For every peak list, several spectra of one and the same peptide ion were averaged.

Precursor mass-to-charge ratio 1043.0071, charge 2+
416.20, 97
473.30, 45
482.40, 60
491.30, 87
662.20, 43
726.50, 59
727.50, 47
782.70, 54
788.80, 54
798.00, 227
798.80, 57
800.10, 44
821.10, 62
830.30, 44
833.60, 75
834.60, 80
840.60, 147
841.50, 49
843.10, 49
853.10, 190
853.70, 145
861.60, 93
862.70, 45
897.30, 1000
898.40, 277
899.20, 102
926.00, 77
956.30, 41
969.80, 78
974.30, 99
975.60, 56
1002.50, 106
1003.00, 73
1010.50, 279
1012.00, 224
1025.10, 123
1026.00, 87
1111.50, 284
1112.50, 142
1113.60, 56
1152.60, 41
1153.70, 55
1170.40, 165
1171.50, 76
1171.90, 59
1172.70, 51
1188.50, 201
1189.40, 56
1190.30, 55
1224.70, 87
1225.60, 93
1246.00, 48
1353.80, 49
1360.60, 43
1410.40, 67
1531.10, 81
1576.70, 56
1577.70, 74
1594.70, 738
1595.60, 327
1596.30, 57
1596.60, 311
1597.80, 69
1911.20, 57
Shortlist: {"FSGAQPSGELTIGNYM[Oxidation]GALR": 0.99}
Modified residues: oxidation on M16 | Molecular formula: C90H141N25O30S | Theoretical neutral mass: 2083.9997 Da | Backbone bonds with an ion: 10 of 19 | Taxon: Escherichia coli
Assignments: 416.20 = y4; 726.50 = y6 +YM[Oxidation]; 840.60 = y7 +N; 897.30 = y8 +G; 1010.50 = y9 +I; 1111.50 = y10 +T; 1224.70 = y11 +L; 1353.80 = y12 +E; 1594.70 = y15 +PSG; 798.00 = y15 2+; 926.00 = y18 2+ +GAQ; 491.30 = b5; 974.30 = b10; 1188.50 = b12 +TI; 1576.70 = y15-H2O; 1577.70 = y15-NH3; 853.10 = y16-H2O 2+; 473.30 = b5-H2O; 956.30 = b10-H2O; 1170.40 = b12-H2O; 861.60 = b9 or y16 2+; 841.50 = y7 M+1; 898.40 = y8 M+1; 1112.50 = y10 M+1; 1189.40 = b12 M+1; 1595.60 = y15 M+1

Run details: Biological source: Escherichia coli. The method of fragmentation was CID. Expect fragment mass errors of up to 0.5 m/z.